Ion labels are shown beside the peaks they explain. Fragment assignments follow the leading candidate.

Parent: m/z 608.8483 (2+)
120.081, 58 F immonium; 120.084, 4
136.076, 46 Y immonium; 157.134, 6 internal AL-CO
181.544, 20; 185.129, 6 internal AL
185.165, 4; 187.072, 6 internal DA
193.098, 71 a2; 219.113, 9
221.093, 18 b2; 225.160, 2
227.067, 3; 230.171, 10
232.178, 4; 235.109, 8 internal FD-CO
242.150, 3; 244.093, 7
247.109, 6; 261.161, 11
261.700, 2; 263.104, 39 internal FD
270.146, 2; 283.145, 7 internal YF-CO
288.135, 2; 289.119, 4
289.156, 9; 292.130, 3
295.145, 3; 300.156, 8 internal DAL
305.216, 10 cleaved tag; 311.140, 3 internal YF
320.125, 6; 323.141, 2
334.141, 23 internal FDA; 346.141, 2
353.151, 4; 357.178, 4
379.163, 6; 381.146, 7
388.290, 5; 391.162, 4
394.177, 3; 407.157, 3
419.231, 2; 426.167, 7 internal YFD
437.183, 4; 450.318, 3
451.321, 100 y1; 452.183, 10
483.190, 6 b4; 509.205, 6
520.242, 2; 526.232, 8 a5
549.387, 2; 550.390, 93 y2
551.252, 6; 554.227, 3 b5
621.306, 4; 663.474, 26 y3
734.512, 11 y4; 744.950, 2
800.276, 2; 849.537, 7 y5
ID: GYFDALVK(+304.21)
ID confidence: 0.99
Modified residues: a TMTpro tag on K8; Calculated monoisotopic mass: 1215.6824 Da; Intensity explained: 74%; Bond coverage: 6 of 7; From protein: BAR/IMD domain-containing adapter protein 2 (Baiap2, Q8BKX1); Protein positions: 51-58; Protein's organism: Mus musculus; Measured neutral mass: 1215.682 Da

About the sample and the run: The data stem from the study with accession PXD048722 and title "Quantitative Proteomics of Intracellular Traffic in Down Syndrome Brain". The sample was sourced from Mus musculus. Sample conditions: strain: Ts65Dn x B6C3F1 offspring; material: cerebral cortex synaptic fraction; extract: Triton-insoluble synaptic fraction. Cleavage enzyme: trypsin. Data acquired on Orbitrap Fusion.